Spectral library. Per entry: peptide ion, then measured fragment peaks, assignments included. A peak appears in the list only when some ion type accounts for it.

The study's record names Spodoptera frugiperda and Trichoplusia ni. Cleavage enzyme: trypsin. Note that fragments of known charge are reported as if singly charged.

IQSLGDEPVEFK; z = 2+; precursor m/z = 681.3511
1. 120.081	1.6% = immonium F
2. 129.102	3.2% = y(1)-H2O
3. 130.086	1.4% = y(1)-NH3
4. 147.112	6.5% = y(1)
5. 173.128	2.8% = int SL-CO
6. 198.088	1.7% = int QS-H2O
7. 201.123	2.1% = int SL
8. 216.097	3.3% = int QS
9. 225.124	12.5% = b(2)-NH3
10. 242.150	30.7% = b(2)
11. 294.180	12.2% = y(2)
12. 311.172	9.4% = b(3)-H2O
13. 326.172	9.2% = int EPV
14. 329.182	6.4% = b(3)
15. 373.174	1.7% = int SLGD
16. 405.215	2.5% = y(3)-H2O
17. 423.224	3.2% = y(3)
18. 619.345	39.5% = y(5)
19. 748.388	10.1% = y(6)
20. 863.414	6.9% = y(7)
21. 920.440	45.4% = y(8)
22. 922.460	3.5% = b(9)-NH3
23. 1033.514	13.7% = y(9)
24. 1102.538	3.7% = y(10)-H2O
25. 1120.553	100.0% = y(10)
26. 1230.606	7.2% = y(11)-H2O
27. 1231.585	9.6% = y(11)-NH3
Match probability: 99%

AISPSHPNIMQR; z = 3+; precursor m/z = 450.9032
1. 157.097	5.2% = int SP-CO
2. 157.134	44.8% = a(2)
3. 158.092	2.0% = y(1)-NH3
4. 175.119	20.3% = y(1)
5. 185.092	1.9% = int SP
6. 185.128	9.1% = b(2)
7. 197.104	1.8% = int SH-CO
8. 212.104	2.5% = int PN
9. 225.098	6.2% = int SH
10. 286.150	2.0% = y(2)-NH3
11. 303.178	2.8% = y(2)
12. 379.704	2.3% = y(6)++
13. 448.234	11.7% = y(7)++
14. 547.300	1.8% = y(4)
15. 631.337	1.8% = y(11)-H2O++
16. 661.350	2.4% = y(5)
17. 741.369	2.1% = y(6)-NH3
18. 758.399	100.0% = y(6)
19. 895.466	2.2% = y(7)
20. 982.500	10.1% = y(8)
21. 1079.546	9.2% = y(9)
22. 1166.576	31.6% = y(10)
Match probability: 99%

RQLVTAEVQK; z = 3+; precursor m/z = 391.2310
1. 129.102	33.9% = y(1)-H2O
2. 130.086	13.9% = y(1)-NH3
3. 147.113	19.9% = y(1)
4. 257.164	6.6% = y(2)-H2O
5. 258.143	26.4% = y(2)-NH3
6. 275.173	18.9% = y(2)
7. 285.168	63.8% = b(2)
8. 302.136	22.7% = int TAE
9. 370.256	60.1% = a(3)
10. 374.243	12.6% = y(3)
11. 398.252	100.0% = b(3)
12. 440.263	5.4% = b(8)-H2O++
13. 469.327	28.3% = a(4)
14. 485.274	4.1% = y(4)-H2O
15. 497.324	19.5% = b(4)
16. 503.287	11.2% = y(4)
17. 574.321	12.1% = y(5)
18. 598.368	5.4% = b(5)
19. 675.374	19.1% = y(6)
Match probability: 99%

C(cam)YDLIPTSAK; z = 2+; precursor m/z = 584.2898
1. 129.102	3.4% = y(1)-H2O
2. 133.043	13.4% = a(1)
3. 136.076	4.1% = immonium Y
4. 147.112	4.7% = y(1)
5. 201.123	3.3% = y(2)-NH3
6. 218.149	3.3% = y(2)
7. 268.130	3.3% = int PTS-H2O
8. 286.141	2.0% = int PTS
9. 296.106	68.6% = a(2)
10. 305.182	7.9% = y(3)
11. 324.101	10.3% = b(2)
12. 357.178	4.5% = int PTSA
13. 392.179	1.7% = int YDL
14. 406.230	5.3% = y(4)
15. 421.118	3.3% = b(3)-H2O
16. 439.128	39.2% = b(3)
17. 485.275	9.5% = y(5)-H2O
18. 503.283	100.0% = y(5)
19. 524.220	5.9% = a(4)
20. 534.202	1.9% = b(4)-H2O
21. 552.213	10.7% = b(4)
22. 616.369	22.6% = y(6)
23. 729.449	14.2% = y(7)
24. 844.480	54.0% = y(8)
25. 1007.536	13.0% = y(9)
Match probability: 99%